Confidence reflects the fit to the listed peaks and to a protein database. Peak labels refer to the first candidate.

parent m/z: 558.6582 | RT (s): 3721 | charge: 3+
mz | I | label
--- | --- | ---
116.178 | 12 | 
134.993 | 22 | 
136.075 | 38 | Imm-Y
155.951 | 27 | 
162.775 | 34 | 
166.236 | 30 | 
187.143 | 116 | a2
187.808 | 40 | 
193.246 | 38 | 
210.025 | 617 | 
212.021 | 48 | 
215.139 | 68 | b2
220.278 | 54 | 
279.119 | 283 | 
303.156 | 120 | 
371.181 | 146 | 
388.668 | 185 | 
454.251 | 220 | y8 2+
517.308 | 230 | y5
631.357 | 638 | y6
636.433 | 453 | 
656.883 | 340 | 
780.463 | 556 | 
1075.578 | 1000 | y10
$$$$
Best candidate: TLVATLPAYLNAIASR, probability 90%
Modifications: none; Calculated monoisotopic mass: 1672.9512 Da; Precursor error: +0.9 ppm; Explained intensity: 43%; Backbone bonds with an ion: 5 of 15; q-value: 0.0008; Protein: Protein translocase subunit SecA (secA, A0AAI8ZHA8); Residues: 108-123; Taxon: Clavibacter nebraskensis; Precursor neutral mass: 1672.953 Da; Stretches of unproven order: T1-L2, V3-L6, P7-A8, Y9-L10, A12-R16

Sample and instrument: Sample species: Clavibacter nebraskensis NCPPB 2581. The sample: material: bacterial secretome; strain: DOAB232 (weakly aggressive); medium: tomato xylem sap (non-host). The sample was digested using trypsin. MS instrument: Q Exactive.